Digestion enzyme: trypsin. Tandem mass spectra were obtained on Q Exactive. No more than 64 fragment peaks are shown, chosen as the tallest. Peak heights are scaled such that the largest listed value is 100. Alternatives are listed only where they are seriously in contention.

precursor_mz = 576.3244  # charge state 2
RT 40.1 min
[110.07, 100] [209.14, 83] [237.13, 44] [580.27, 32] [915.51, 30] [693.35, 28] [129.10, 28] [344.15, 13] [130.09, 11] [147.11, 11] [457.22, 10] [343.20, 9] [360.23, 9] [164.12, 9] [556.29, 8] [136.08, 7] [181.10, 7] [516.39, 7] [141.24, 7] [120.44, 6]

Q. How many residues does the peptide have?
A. A total of 10 residues.

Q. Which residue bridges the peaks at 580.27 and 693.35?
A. Spacing 113.08 -> leucine or isoleucine (L/I), residue mass 113.08.

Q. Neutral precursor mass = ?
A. 1150.634 Da, calculated as (m/z − 1.00728) × 2.

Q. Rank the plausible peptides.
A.
  HVDVEIVNVK (confidence 0.99)

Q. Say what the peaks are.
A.
mz,ion
110.07,imm H
129.10,y1-H2O
130.09,y1-NH3
147.11,y1
209.14,a2
237.13,b2
343.20,y3-NH3
344.15,internal-DVE
360.23,y3
457.22,internal-DVEI
580.27,b5
693.35,b6
915.51,y8

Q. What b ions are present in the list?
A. b2, b5 and b6.

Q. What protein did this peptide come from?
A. Small ribosomal subunit protein bS1 homolog (rpsA, A0A9Q3QHT5), residues 30 to 39.

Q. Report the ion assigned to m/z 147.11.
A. The peak at m/z 147.11 comes from y1, that is, the last residue (K), charge 1+.

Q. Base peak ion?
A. Ion imm H is the peak at m/z 110.07: the immonium ion of histidine.